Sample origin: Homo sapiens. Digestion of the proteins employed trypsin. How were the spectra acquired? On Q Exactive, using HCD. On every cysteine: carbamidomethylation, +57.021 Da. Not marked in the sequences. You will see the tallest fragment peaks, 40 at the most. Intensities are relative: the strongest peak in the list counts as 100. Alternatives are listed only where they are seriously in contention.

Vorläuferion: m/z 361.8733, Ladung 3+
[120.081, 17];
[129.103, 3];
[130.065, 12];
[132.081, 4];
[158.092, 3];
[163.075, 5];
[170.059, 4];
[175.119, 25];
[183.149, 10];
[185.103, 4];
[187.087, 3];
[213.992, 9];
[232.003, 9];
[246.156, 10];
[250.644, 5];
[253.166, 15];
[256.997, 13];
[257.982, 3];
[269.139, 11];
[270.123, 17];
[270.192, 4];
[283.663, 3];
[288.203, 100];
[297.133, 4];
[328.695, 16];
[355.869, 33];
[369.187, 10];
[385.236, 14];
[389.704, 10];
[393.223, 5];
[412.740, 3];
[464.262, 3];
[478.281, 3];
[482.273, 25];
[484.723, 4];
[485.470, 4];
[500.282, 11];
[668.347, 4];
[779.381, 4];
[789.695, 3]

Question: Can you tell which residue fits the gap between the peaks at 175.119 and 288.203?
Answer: Spacing 113.084 -> leucine or isoleucine (L/I), residue mass 113.084.

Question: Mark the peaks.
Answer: 158.09: y1-NH3; 175.12: y1; 250.64: y4(2+); 270.19: y2-H2O; 283.66: b4-H2O(2+); 288.20: y2; 297.13: b2-H2O; 328.70: y5(2+); 355.87: parent-H2O(3+); 369.19: int. RPD; 385.24: y6(2+); 389.70: b6-H2O(2+); 478.28: y7(2+); 482.27: y4-H2O; 500.28: y4; 779.38: b6-NH3

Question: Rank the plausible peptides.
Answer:
- QWLRPDIR (99%)

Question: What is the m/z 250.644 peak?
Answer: m/z 250.644 is due to y4(2+), that is, the last 4 residues (PDIR), charge 2+.